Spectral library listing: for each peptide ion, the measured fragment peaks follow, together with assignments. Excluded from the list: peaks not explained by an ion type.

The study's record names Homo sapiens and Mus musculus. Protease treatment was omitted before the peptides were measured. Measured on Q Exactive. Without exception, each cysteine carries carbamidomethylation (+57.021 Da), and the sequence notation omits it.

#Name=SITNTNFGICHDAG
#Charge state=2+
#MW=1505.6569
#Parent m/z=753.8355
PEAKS
[110.072:55] [imm(H)] | [129.066:19] [y2-H2O] | [133.043:13] [imm(C(cam))] | [173.128:1000] [a2] | [187.070:22] [int. DA] |
[188.103:39] [int. TN-CO] | [198.087:52] [int. TN-H2O] | [201.123:408] [b2] | [215.139:14] [int. IT] | [216.097:243] [int. TN] |
[253.093:56] [int. HD] | [284.161:46] [b3-H2O] | [298.096:103] [int. CH] | [299.135:35] [int. TNT-H2O] | [302.170:99] [b3] |
[317.145:82] [int. TNT] | [324.129:20] [int. HDA] | [363.164:12] [int. TNF] | [398.202:31] [b4-H2O] | [399.161:212] [y4] |
[413.123:90] [int. CHD] | [416.212:15] [b4] | [431.187:16] [int. TNTN] | [468.201:30] [int. GICH] | [484.160:71] [int. CHDA] |
[499.252:30] [b5-H2O] | [517.262:44] [b5] | [526.207:17] [int. ICHD] | [541.179:56] [y5-H2O] | [559.192:368] [y5] |
[594.250:23] [y11-H2O^2+] | [594.739:27] [y11-NH3^2+] | [614.280:13] [b6-NH3] | [653.781:17] [y12^2+] | [654.267:93] [y6-H2O] |
[672.276:73] [y6] | [711.288:30] [y7-H2O] | [729.296:481] [y7] | [761.349:15] [b7-NH3] | [778.366:17] [b7] |
[876.364:294] [y8] | [972.400:13] [y9-H2O] | [973.381:55] [y9-NH3] | [990.408:285] [y9] | [1073.441:83] [y10-H2O] |
[1091.459:295] [y10] | [1187.478:21] [y11-H2O] | [1188.476:93] [y11-NH3] | [1205.498:195] [y11] | [1288.542:33] [y12-H2O] |
[1289.520:231] [y12-NH3] | [1306.546:394] [y12]
Est. probability: 99%

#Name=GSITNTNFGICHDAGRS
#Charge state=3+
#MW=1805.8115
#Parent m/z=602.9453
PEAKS
[101.070:31] [int. AG-CO] | [106.050:71] [y1] | [110.071:58] [imm(H)] | [120.081:59] [imm(F)] | [129.066:51] [int. AG] |
[133.043:27] [imm(C(cam))] | [145.060:59] [b2] | [173.128:85] [int. SI-CO] | [187.144:63] [int. IT-CO] | [197.127:31] [int. IT-H2O] |
[198.087:51] [int. TN-H2O] | [201.124:35] [int. SI] | [215.138:112] [int. IT] | [216.098:239] [int. TN] | [230.150:31] [a3] |
[234.123:27] [int. NF-CO] | [240.134:313] [b3-H2O] | [253.092:41] [int. HD] | [258.144:50] [b3] | [262.119:35] [int. NF] |
[319.172:55] [y3] | [341.180:48] [b4-H2O] | [359.192:101] [b4] | [390.209:198] [y4] | [458.204:24] [y8^2+] |
[477.207:35] [int. NTNF] | [505.235:162] [y5] | [596.943:29] [precursor-H2O^3+] | [642.295:203] [y6] | [766.341:70] [y14-H2O^2+] |
[766.831:188] [y14-NH3^2+] | [802.323:519] [y7] | [831.876:40] [y15^2+] | [915.404:65] [y8] | [972.428:726] [y9] |
[1119.495:548] [y10] | [1216.506:71] [y11-NH3] | [1233.522:310] [y11] | [1316.573:155] [y12-H2O] | [1334.578:517] [y12] |
[1431.599:324] [y13-NH3] | [1448.627:494] [y13] | [1531.654:63] [y14-H2O] | [1549.674:1000] [y14]
Est. probability: 99%

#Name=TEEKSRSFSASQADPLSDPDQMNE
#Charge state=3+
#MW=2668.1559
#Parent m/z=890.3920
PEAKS
[101.070:44] [imm(Q)] | [102.055:39] [imm(E)] | [104.053:83] [imm(M)] | [130.049:23] [y1-H2O] | [148.060:64] [y1] |
[183.149:45] [int. PL-CO] | [185.055:25] [int. SD-H2O] | [203.065:42] [int. SD] | [203.102:69] [a2] | [211.143:35] [int. PL] |
[213.086:98] [b2-H2O] | [216.097:40] [int. SQ] | [231.097:74] [b2] | [244.091:45] [y2-H2O] | [245.076:166] [y2-NH3] |
[246.090:60] [int. MN] | [262.102:213] [y2] | [298.176:23] [int. PLS] | [326.169:23] [int. DPL] | [341.144:226] [int. PDQ] |
[360.140:24] [b3] | [376.116:46] [y3-NH3] | [393.141:56] [y3] | [413.201:198] [int. DPLS] | [456.170:49] [int. DPDQ] |
[472.187:27] [int. PDQM] | [586.226:32] [int. PDQMN] | [625.279:46] [int. PLSDPD] | [669.812:47] [b12^2+] | [715.265:21] [y6-H2O] |
[716.257:42] [y6-NH3] | [733.275:131] [y6] | [811.368:29] [b15^2+] | [848.308:23] [y7] | [884.379:25] [precursor-H2O^3+] |
[911.442:56] [b17^2+] | [968.946:71] [b18^2+] | [1066.471:25] [b20-NH3^2+] | [1074.987:74] [b20^2+] | [1123.531:57] [b10] |
[1130.499:28] [b21-NH3^2+] | [1139.013:24] [b21^2+] | [1145.466:72] [y10] | [1195.516:24] [b22-H2O^2+] | [1338.609:23] [b12] |
[1409.659:141] [b13] | [1506.675:111] [b14-H2O] | [1524.694:1000] [b14] | [1734.802:257] [b16] | [1803.831:51] [b17-H2O] |
[1918.860:95] [b18-H2O] | [1936.883:811] [b18] | [2148.930:141] [b20] | [2277.020:305] [b21] | [2408.055:147] [b22]
Est. probability: 99%

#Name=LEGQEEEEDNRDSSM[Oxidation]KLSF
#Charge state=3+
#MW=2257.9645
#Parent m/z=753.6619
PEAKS
[101.070:27] [imm(Q)] | [102.055:94] [imm(E)] | [120.081:36] [imm(F)] | [166.086:49] [y1] | [169.060:54] [int. EG-H2O] |
[186.087:111] [int. GQ] | [187.071:29] [int. EG] | [201.123:30] [int. LS] | [215.139:552] [a2] | [241.081:40] [int. EE-H2O] |
[243.133:444] [b2] | [253.118:71] [y2] | [258.108:16] [int. QE] | [259.092:33] [int. EE] | [276.136:17] [int. M[Oxidation]K] |
[297.118:59] [int. EGQ-H2O] | [300.154:57] [b3] | [315.128:61] [int. EGQ] | [428.214:30] [b4] | [444.170:26] [int. EGQE] |
[494.295:16] [y4] | [557.259:17] [b5] | [658.303:32] [y11^2+] | [778.341:23] [y13-H2O^2+] | [815.384:32] [y7] |
[916.383:53] [y15^2+] | [938.375:16] [b16-H2O^2+] | [971.910:24] [y16-NH3^2+] | [1008.925:38] [y17^2+] | [1041.444:24] [y18-CH4SO^2+] |
[1073.442:30] [y18^2+] | [1200.560:155] [y10] | [1444.633:83] [y12] | [1573.671:166] [y13] | [1813.742:73] [y15-H2O] |
[1831.758:389] [y15] | [1941.810:29] [y16-H2O] | [1952.851:409] [y17-CH4SO] | [1998.810:117] [y17-H2O] | [2016.841:1000] [y17] |
[2128.868:59] [y18-NH3] | [2145.875:198] [y18]
Est. probability: 99%

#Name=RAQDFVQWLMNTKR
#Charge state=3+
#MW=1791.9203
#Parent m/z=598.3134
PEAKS
[104.053:54] [imm(M)] | [120.080:686] [imm(F)] | [159.091:721] [imm(W)] | [175.118:180] [y1] | [228.133:37] [int. VQ] |
[359.184:70] [b6^2+] | [404.255:36] [y3] | [466.239:31] [y7-NH3^2+] | [471.229:436] [b4] | [501.273:56] [y4-NH3] |
[518.301:255] [y4] | [529.776:40] [y8-H2O^2+] | [590.302:65] [a5] | [618.296:812] [b5] | [632.320:83] [y5-NH3] |
[649.342:1000] [y5] | [689.370:174] [a6] | [717.364:578] [b6] | [719.358:37] [y11^2+] | [745.397:36] [y6-NH3] |
[762.426:657] [y6] | [845.420:851] [b7] | [931.472:34] [y7-NH3] | [948.502:717] [y7] | [1014.471:28] [b8-NH3] |
[1031.498:331] [b8] | [1059.526:120] [y8-NH3] | [1076.559:255] [y8] | [1144.580:38] [b9] | [1792.926:522] [precursor]
Est. probability: 99%

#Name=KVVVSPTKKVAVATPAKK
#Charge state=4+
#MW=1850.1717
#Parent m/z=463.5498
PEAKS
[129.102:1000] [y1-H2O] | [130.086:48] [y1-NH3] | [147.112:83] [y1] | [210.159:19] [b2-H2O] | [211.144:41] [b2-NH3] |
[228.170:28] [b2] | [257.197:28] [y2-H2O] | [270.143:19] [int. ATP] | [275.208:48] [y2] | [297.192:74] [int. PAK] |
[327.239:21] [b3] | [346.244:37] [y3] | [425.284:23] [y4-H2O] | [443.297:525] [y4] | [455.295:37] [int. PTKK] |
[513.338:35] [b5] | [544.345:77] [y5] | [569.368:21] [b11^2+] | [597.377:31] [y6-H2O] | [615.382:58] [y6] |
[618.903:22] [b12^2+] | [669.926:23] [y13^2+] | [696.444:19] [y7-H2O] | [713.440:50] [y14^2+] | [1524.946:49] [y15]
Est. probability: 99%